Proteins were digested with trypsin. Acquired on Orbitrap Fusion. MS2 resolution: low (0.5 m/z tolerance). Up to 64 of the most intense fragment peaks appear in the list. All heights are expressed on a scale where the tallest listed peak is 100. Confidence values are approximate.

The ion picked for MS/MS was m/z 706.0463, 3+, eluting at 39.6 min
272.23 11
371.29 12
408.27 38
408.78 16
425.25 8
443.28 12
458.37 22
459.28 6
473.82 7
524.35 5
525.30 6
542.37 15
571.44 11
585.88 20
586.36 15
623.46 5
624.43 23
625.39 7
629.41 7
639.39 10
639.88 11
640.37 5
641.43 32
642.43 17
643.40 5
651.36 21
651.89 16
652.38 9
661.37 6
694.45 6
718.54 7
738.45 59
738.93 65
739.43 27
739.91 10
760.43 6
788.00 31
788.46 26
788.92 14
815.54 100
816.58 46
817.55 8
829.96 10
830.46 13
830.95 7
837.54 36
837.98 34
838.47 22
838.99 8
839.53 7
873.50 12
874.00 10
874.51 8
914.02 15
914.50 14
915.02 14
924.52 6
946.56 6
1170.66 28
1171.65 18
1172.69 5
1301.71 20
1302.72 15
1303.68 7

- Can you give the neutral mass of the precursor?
  2115.117 Da. Working: subtract the proton mass 1.00728 from the m/z, then multiply by 3.

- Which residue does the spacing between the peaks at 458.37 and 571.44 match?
  Taking the difference yields 113.07, in agreement with leucine or isoleucine (L/I), residue mass 113.08.

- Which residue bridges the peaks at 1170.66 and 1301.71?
  With a residue mass of 131.04, methionine (M) matches the gap of 131.05.

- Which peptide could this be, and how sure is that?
  AGNSIVVPTPAYMPFLSVPR (very strong, 99%)

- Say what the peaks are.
  y2	272.23
y3	371.29
y4	458.37
y5	571.44
y6	718.54
y7	815.54
y7^2	408.27
y8	946.56
y8^2	473.82
y11^2	639.39
y14^2	788.00
y15^2	837.54
b5	443.28
b6	542.37
b7	641.43
b9	839.53
b12	1170.66
b12^2	585.88
b13	1301.71
b13^2	651.36
b16^2	829.96
b17^2	873.50
b5-H2O	425.25
b6-H2O	524.35
b6-NH3	525.30
b7-H2O	623.46
b7-NH3	624.43
b18-H2O^2	914.02
b8 or y13^2	738.45
y4 13C	459.28
b7-NH3 13C	625.39
b7 13C	642.43
y7 13C	816.58
b12 13C	1171.65
b13 13C	1302.72

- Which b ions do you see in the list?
  b5, b6, b7, b9, b12, b13, b16 and b17.